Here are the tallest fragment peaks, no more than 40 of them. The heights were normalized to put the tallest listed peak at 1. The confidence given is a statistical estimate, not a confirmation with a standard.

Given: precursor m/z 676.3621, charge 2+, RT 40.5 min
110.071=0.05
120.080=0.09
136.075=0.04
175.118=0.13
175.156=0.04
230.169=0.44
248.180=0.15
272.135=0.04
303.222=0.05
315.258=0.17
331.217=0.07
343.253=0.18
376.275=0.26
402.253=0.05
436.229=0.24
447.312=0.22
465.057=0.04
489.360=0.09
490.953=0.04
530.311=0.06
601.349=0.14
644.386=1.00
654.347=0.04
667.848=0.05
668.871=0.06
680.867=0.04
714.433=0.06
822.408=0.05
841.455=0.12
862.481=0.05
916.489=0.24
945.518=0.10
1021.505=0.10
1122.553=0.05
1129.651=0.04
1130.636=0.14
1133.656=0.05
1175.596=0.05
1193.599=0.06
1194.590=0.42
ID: [TMT6plex]-TAQAISDFNR (near certain)
Modifications: a TMT 6/10/11-plex tag on the N-terminus | Elemental formula: C55[13C]4H95N16[15N]O19 | Matched intensity: 34% | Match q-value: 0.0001 | Taxon: Felis catus | Residues the ladder does not order: S6-D7, F8-N9
Annotated peaks:
120.08 Imm-F
175.12 y1+
230.17 cleaved tag
272.14 y2-NH3+
303.22 a1+
331.22 b1+
402.25 b2+
436.23 y3+
530.31 b3+
601.35 b4+
667.85 prec-NH3++
714.43 b5+
822.41 y7+
916.49 b7+
1021.51 y9+

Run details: Organism(s): Felis catus. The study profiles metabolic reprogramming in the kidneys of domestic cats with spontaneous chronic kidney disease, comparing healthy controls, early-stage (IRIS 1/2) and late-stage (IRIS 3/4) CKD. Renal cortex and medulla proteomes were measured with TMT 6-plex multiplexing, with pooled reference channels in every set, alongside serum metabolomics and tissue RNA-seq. Experimental condition: material: kidney cortex. Proteolytic enzyme: trypsin. The instrument in this experiment was Orbitrap Fusion Lumos.